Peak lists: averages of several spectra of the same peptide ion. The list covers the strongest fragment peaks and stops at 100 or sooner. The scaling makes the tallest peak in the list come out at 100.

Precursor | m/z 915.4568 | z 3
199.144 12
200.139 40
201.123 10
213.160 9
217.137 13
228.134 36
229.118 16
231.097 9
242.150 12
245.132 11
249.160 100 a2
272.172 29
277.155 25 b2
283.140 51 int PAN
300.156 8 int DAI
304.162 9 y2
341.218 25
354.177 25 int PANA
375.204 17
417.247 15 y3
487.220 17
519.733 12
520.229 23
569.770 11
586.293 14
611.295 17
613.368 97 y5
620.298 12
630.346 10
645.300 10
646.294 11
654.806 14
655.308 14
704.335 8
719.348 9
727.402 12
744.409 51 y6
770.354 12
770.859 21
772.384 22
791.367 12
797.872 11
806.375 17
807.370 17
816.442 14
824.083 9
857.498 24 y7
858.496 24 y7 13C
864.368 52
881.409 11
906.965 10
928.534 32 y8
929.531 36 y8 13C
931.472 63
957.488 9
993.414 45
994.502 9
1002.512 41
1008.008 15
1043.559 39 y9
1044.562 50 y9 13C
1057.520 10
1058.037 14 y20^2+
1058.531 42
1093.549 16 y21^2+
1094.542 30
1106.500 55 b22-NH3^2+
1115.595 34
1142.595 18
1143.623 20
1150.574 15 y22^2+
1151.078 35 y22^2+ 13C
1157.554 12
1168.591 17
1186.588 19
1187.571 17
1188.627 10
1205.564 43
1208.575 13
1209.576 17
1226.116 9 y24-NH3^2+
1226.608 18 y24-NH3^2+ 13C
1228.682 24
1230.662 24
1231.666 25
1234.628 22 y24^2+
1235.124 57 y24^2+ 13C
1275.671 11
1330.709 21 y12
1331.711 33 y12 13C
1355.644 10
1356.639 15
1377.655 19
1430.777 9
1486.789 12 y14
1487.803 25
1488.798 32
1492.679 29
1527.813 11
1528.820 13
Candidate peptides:
  LYPANATTN[Deamidated]SSHGVTSVDAIMPVLER, probability 0.90
  LYPAN[Deamidated]ATTNSSHGVTSVDAIMPVLER, probability 0.05
Formula: C118H190N32O41S
Calculated mass: 2743.3487 Da
Bonds covered: 13 of 25
Order not fixed by the main ion series: L1-Y2, P3-A4, T7-H12, G13-V14, T15-V17, P22-V23, E25-R26

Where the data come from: The sample under study is from Escherichia coli. Method used for fragmentation: HCD.